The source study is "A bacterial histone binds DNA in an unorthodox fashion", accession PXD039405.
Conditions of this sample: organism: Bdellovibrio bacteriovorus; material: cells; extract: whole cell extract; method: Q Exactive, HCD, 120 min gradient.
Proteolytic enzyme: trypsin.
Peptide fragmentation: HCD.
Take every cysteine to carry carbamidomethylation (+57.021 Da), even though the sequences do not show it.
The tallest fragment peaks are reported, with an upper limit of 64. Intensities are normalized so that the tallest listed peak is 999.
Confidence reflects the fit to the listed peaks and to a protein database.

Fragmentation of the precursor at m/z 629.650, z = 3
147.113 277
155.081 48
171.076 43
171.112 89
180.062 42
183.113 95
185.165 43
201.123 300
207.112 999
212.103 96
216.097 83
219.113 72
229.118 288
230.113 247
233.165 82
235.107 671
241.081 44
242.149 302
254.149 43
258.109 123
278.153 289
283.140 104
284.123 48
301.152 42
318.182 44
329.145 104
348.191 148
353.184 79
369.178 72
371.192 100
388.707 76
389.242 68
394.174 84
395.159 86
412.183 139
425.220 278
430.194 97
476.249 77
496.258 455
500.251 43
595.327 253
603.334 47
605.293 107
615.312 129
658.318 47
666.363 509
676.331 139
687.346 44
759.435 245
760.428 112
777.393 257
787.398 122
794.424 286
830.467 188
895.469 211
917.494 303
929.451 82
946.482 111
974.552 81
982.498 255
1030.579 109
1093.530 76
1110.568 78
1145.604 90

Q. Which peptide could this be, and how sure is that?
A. SFIQEATQSTQAVAFMK
ID confidence: 99%

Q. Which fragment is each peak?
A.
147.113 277 y1
155.081 48 unknown
171.076 43 unknown
171.112 89 internal-AV
180.062 42 unknown
183.113 95 unknown
185.165 43 unknown
201.123 300 unknown
207.112 999 a2
212.103 96 internal-TQ-18
216.097 83 internal-QS
219.113 72 internal-AF
229.118 288 unknown
230.113 247 internal-TQ
233.165 82 unknown
235.107 671 b2
241.081 44 unknown
242.149 302 internal-IQ
254.149 43 unknown
258.109 123 internal-QE
278.153 289 y2
283.140 104 internal-ATQ-18
284.123 48 unknown
301.152 42 internal-ATQ
318.182 44 internal-VAF
329.145 104 internal-QEA
348.191 148 b3
353.184 79 internal-IQE-18
369.178 72 unknown
371.192 100 internal-IQE
388.707 76 unknown
389.242 68 unknown
394.174 84 unknown
395.159 86 unknown
412.183 139 unknown
425.220 278 y3
430.194 97 internal-QEAT
476.249 77 b4
496.258 455 y4
500.251 43 unknown
595.327 253 y5
603.334 47 unknown
605.293 107 b5
615.312 129 unknown
658.318 47 b6-18
666.363 509 y6
676.331 139 b6
687.346 44 unknown
759.435 245 unknown
760.428 112 unknown
777.393 257 unknown
787.398 122 unknown
794.424 286 y7
830.467 188 unknown
895.469 211 y8
917.494 303 unknown
929.451 82 unknown
946.482 111 unknown
974.552 81 unknown
982.498 255 y9
1030.579 109 unknown
1093.530 76 unknown
1110.568 78 y10
1145.604 90 unknown